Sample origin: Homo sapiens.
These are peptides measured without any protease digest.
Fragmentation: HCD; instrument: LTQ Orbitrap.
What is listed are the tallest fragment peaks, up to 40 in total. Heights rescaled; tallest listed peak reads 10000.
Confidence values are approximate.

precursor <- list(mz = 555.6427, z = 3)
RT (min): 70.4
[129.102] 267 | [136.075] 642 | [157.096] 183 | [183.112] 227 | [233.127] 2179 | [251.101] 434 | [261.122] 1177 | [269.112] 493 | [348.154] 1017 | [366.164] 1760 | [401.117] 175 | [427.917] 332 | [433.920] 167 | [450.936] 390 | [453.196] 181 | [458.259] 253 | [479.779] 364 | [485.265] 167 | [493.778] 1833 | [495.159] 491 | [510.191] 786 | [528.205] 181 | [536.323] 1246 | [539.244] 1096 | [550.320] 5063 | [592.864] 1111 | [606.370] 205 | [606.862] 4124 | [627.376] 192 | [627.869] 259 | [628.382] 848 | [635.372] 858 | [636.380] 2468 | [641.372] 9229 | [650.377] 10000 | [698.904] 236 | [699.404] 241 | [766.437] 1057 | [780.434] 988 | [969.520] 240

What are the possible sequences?
GPRRYTIAALLSPYS
Estimated confidence: 99%

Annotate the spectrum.
269.11 is y2; 366.16 is y3; 453.20 is y4; 458.26 is b8++; 493.78 is b9++; 550.32 is b10++; 606.86 is b11++; 650.38 is b12++; 698.90 is b13++; 780.43 is b14++; 251.10 is y2-H2O; 348.15 is y3-H2O; 969.52 is b9-NH3; 485.27 is b9-NH3++; 641.37 is b12-H2O++; 233.13 is internal PY-CO; 261.12 is internal PY; 136.08 is Y immonium; 699.40 is b13++ M+1